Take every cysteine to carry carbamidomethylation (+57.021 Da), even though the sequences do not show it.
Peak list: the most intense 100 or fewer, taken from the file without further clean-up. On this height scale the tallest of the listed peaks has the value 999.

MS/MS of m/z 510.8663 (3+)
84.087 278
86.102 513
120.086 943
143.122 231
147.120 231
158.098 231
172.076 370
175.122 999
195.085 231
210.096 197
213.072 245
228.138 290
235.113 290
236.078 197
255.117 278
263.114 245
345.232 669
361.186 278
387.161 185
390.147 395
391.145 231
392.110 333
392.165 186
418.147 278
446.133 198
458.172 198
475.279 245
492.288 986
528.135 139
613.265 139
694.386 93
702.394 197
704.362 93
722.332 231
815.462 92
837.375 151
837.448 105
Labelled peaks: {"158.098": "y1-NH3", "172.076": "b2", "175.122": "y1", "345.232": "y3", "392.110": "int(EDM[Oxidation])", "475.279": "y4-NH3", "492.288": "y4", "704.362": "y6-H2O", "722.332": "y6", "837.375": "y7"}
Assignment: GNMEDM[Oxidation]DDDFGLR
Assignment confidence: low, 55%
Competing matches: GNM[Oxidation]EDMDDDFGLR (low, 45%)
Localization is not certain.
Neutral mass: 1529.577 Da

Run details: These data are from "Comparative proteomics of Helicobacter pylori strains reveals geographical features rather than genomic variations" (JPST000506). The sample: organism: Helicobacter pylori. The digesting enzyme was trypsin.